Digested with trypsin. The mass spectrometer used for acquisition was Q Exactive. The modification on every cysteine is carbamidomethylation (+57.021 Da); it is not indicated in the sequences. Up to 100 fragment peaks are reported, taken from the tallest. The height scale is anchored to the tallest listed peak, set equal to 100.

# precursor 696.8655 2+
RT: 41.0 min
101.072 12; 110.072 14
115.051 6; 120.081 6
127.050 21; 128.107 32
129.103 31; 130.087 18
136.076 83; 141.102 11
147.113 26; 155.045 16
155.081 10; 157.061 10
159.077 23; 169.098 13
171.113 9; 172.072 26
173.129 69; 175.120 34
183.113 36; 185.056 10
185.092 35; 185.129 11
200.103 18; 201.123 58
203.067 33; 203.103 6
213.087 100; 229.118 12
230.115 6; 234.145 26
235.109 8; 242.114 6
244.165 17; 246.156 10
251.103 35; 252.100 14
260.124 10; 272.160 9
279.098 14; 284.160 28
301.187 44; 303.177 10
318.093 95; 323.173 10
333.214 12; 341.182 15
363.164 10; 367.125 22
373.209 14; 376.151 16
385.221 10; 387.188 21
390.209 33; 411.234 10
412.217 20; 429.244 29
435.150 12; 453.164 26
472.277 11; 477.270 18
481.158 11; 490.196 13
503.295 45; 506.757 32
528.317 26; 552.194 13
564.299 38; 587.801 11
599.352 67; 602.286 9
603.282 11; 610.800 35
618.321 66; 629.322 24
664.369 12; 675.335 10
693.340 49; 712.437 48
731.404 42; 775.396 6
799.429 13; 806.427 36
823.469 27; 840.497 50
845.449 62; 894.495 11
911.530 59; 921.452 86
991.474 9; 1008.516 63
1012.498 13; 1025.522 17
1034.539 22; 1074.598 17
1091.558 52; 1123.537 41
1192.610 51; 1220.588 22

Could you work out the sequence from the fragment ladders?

Charge 2+ and m/z 696.8655 put the neutral mass of the precursor at 1391.716 Da.

The y ions, taken from the C-terminus, build up from water plus a proton (19.018):
y1 147.113: +128.095 = K
y2 234.145: +87.032 = S
y3 333.214: +99.069 = V
y5 477.270: +144.056 = a gap, perhaps G + S
y6 564.299: +87.029 = S
y7 693.340: +129.041 = E
y8 806.427: +113.087 = L/I
y9 921.452: +115.025 = D
y10 1034.539: +113.087 = L/I
y11 1091.558: +57.019 = G
y12 1192.610: +101.052 = T
Whole peptide (MH+) minus the last y ion: 200.11 = a gap, perhaps L/I + S, or T + V

b series, N-terminal end first, starting from the mass of a proton (1.007):
b2 201.123: +200.116 = a gap, perhaps L/I + S, or T + V
b? 472.277: +271.154 = a gap, not read here

Reading, N- to C-terminus: [gap 200.116]TGLDLES[gap 144.056]VSK (unresolved stretches are given as masses). Each L may be isoleucine.

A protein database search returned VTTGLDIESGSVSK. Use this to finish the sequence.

Gap 200.116 -> VT (200.116)
Gap 144.056 -> GS (144.053)
Whole peptide: calculated 1391.714 Da, measured 1391.716.

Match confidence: 99%
Fragment ions:
147.113 → y1
234.145 → y2
333.214 → y3
477.270 → y5
564.299 → y6
693.340 → y7
806.427 → y8
921.452 → y9
1034.539 → y10
1091.558 → y11
1192.610 → y12
201.123 → b2
472.277 → b5
129.103 → y1-H2O
130.087 → y1-NH3
675.335 → y7-H2O
587.801 → y12-H2O 2+
183.113 → b2-H2O
284.160 → b3-H2O
341.182 → b4-H2O
173.129 → a2
242.114 → int TTG-H2O
260.124 → int TTG
272.160 → int TGL
373.209 → int TTGL
387.188 → int TGLD
Likely also present: SDDYAQIAVQGPK (2+, m/z 696.35): b2 203.067, y2 244.165, y3 301.187, b3 318.093, y4 429.244, b4 481.158, y5 528.317, b5 552.194, y6 599.352, y7 712.437, y8 840.497, y9 911.530, y10 1074.598